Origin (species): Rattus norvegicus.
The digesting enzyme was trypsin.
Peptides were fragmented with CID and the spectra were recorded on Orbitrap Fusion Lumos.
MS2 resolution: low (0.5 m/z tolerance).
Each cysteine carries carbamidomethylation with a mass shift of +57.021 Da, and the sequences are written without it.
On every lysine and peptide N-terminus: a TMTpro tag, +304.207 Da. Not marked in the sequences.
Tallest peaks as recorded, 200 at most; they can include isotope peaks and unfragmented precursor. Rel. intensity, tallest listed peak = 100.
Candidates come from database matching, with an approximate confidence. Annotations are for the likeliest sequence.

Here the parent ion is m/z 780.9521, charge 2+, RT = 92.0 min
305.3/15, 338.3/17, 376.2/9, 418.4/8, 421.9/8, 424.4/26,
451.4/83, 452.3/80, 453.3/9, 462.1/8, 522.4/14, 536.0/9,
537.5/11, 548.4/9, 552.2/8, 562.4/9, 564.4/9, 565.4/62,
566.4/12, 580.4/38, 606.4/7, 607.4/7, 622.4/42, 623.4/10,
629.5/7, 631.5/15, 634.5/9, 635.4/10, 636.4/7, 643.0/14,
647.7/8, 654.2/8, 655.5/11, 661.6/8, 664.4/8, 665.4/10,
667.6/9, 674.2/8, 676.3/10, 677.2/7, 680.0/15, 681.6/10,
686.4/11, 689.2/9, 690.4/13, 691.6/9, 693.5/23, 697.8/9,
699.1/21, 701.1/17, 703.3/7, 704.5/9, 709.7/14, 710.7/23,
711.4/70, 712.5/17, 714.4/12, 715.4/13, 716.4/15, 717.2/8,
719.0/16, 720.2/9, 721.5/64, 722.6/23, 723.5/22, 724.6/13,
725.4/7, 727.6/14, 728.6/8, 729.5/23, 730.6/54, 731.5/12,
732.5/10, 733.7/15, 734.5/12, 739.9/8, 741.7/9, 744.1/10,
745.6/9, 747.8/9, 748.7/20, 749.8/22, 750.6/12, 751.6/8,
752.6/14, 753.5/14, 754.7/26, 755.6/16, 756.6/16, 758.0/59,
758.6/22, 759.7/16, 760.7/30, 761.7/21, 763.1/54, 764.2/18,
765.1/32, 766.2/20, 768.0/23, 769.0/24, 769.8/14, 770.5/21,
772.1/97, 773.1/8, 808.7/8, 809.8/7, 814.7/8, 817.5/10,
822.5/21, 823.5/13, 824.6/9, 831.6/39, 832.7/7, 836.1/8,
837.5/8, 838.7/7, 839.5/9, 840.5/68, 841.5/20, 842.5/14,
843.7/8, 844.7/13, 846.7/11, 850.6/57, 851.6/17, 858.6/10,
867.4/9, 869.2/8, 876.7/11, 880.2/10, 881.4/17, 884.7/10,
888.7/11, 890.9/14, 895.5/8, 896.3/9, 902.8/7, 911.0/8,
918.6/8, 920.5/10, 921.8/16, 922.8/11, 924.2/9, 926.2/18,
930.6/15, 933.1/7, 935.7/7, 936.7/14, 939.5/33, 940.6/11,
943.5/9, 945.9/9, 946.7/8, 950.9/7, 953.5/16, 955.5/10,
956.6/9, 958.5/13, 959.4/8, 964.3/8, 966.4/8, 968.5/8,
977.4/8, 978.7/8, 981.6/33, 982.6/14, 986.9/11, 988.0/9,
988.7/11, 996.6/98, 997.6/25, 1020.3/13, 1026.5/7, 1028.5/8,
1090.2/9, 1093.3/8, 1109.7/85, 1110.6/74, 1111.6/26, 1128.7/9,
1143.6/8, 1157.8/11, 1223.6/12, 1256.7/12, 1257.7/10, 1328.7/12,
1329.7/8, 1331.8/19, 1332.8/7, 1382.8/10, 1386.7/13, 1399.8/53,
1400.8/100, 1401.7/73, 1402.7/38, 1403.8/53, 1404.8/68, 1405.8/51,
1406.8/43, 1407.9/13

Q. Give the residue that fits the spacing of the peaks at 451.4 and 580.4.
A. Delta = 129.0; match: glutamate (E) (residue mass 129.0).

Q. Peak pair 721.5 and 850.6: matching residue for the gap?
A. The gap equals 129.1 and corresponds to glutamate (E), which has a residue mass of 129.0.

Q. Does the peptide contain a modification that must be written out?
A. No modifications to list.

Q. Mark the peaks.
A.
y1 451.4
y2 580.4
y3 711.4
y4 840.5
y5 939.5
y6 996.6
y7 1109.7
b2 565.4
b3 622.4
b4 721.5
b5 850.6
b6 981.6
y2-H2O 562.4
a1 424.4
a2 537.5
y3-H2O or a4 693.5
y4-H2O or a5 822.5
prec-H2O 2+ 772.1
b2 isotope 566.4
b3 isotope 623.4
y3 isotope 712.5
b4 isotope 722.6
y4 isotope 841.5
b5 isotope 851.6
y5 isotope 940.6
b6 isotope 982.6
y6 isotope 997.6

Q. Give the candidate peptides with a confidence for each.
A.
1. FLGVEMEK: high, 99%

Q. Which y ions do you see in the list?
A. y1, y2, y3, y4, y5, y6 and y7.

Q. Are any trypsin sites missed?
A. There are none.

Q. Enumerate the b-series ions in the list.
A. b2, b3, b4, b5 and b6.